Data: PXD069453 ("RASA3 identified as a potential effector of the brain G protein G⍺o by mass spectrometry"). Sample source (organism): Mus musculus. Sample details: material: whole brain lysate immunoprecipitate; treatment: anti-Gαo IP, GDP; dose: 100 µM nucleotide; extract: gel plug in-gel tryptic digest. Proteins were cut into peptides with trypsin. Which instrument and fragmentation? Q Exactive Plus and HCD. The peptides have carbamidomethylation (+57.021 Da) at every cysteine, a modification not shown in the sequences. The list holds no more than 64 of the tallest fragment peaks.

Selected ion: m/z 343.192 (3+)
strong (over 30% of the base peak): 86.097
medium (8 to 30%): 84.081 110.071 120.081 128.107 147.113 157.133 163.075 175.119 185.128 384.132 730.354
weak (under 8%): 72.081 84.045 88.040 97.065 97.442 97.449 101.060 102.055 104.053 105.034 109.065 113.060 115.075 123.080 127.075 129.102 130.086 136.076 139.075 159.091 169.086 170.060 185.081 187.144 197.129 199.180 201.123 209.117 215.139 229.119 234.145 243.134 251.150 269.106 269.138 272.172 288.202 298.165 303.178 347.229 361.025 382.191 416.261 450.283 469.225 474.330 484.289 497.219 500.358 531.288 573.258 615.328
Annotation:
147.113 → y1 +K
234.145 → y2 +S
347.229 → y3 +L
484.289 → y4 +H
615.328 → y5 +M
730.354 → y6 +D
185.128 → b2 +AL
129.102 → y1-H2O
130.086 → y1-NH3
157.133 → a2
201.123 → int LS
229.119 → int ID
251.150 → int HL
269.106 → int MH
382.191 → int MHL
384.132 → int DMH
469.225 → int MHLS
497.219 → int IDMH
84.081 → imm K-NH3
86.097 → imm L/I
88.040 → imm D
104.053 → imm M
110.071 → imm H
Leading candidate: ALIDMHLSK
Confidence: 0.99
Formula: C45H78N12O13S
Calculated monoisotopic mass: 1026.5532 Da
Backbone bonds with an ion: 7 of 8
Organism: Mus musculus
Measured neutral mass: 1026.554 Da